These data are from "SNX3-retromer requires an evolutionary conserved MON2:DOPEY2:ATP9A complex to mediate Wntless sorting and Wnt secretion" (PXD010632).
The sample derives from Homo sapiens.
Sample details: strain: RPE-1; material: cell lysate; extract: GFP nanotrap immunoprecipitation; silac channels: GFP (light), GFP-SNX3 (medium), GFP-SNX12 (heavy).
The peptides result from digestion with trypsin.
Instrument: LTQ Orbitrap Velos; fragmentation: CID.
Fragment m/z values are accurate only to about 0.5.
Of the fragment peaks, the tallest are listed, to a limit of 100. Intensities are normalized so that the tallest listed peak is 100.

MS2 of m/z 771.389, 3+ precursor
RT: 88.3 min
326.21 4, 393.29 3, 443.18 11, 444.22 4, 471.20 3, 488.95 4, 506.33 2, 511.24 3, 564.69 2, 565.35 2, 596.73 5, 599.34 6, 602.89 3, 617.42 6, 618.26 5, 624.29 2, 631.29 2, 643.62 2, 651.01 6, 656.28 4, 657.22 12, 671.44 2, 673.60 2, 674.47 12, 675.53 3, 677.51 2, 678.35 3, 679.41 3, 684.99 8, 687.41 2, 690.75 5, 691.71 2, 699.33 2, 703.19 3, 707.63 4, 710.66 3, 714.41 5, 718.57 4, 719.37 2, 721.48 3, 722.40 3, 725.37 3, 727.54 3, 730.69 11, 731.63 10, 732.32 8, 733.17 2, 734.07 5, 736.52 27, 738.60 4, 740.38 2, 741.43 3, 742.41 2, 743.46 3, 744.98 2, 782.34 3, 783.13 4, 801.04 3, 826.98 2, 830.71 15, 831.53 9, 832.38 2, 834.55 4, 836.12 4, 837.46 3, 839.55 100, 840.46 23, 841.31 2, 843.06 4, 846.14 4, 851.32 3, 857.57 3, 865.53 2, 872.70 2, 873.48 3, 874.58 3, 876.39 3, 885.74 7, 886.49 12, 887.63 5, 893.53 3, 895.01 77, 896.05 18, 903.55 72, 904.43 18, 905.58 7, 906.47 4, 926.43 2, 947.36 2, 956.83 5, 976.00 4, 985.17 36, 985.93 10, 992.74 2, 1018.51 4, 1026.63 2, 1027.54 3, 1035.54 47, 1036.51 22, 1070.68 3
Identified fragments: 839.55 -> y14++; 903.55 -> y15++; 1035.54 -> y17++; 985.17 -> y16++; 830.71 -> y14-H2O++; 674.47 -> y11++; 657.22 -> y16+++; 732.32 -> b6-NH3 or y12++; 1018.51 -> y8; 511.24 -> y4
Rank 1: ELTYQNTDLSEIK(+8.01)EEEQVK(+8.01)
How sure: 99%
Next best: none in contention
Calculated mass: 2311.1402 Da
Matched intensity: 38%
Protein: Leucine-rich repeat flightless-interacting protein 1 (LRRFIP1, Q32MZ4)
Residues: 594-612
Protein's organism: Homo sapiens
Order not fixed by the main ion series: E1-L2, N6-D8, L9-E11, I12-E15, E16-K19